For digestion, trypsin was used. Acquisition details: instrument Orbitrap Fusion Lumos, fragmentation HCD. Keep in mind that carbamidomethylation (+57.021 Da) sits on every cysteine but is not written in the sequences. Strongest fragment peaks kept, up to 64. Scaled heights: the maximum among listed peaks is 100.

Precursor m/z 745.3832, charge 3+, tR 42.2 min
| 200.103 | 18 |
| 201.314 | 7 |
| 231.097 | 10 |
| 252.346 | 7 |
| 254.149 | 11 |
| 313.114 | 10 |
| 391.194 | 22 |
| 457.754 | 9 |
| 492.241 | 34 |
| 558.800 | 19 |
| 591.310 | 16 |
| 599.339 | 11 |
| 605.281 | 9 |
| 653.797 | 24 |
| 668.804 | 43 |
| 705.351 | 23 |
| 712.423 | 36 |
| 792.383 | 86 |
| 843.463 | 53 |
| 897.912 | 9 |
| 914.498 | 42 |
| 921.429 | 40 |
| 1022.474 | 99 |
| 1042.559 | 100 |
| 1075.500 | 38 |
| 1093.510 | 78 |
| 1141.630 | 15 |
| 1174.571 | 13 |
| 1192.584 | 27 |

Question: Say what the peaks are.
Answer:
  391.19 y3
  492.24 y4
  591.31 y5
  705.35 y6
  792.38 y7
  921.43 y8
  1022.47 y9
  1093.51 y10
  1192.58 y11
  599.34 b5
  712.42 b6
  843.46 b7
  914.50 b8
  457.75 b8²⁺
  1042.56 b9
  1141.63 b10
  1075.50 y10-H2O
  1174.57 y11-H2O
  200.10 internal-AQ
  231.10 internal-TE

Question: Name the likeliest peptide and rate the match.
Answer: KLVEELMAQVATESNVTSER
ID confidence: very high
Could also be: none

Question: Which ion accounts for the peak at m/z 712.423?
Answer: The ion at m/z 712.423 is b6, corresponding to the first 6 residues (KLVEEL), charge 1+.

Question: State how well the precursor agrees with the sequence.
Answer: Calculated m/z 745.3826 implies an error of +0.8 ppm.

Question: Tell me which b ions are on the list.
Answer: b5, b6, b7, b8, b9 and b10.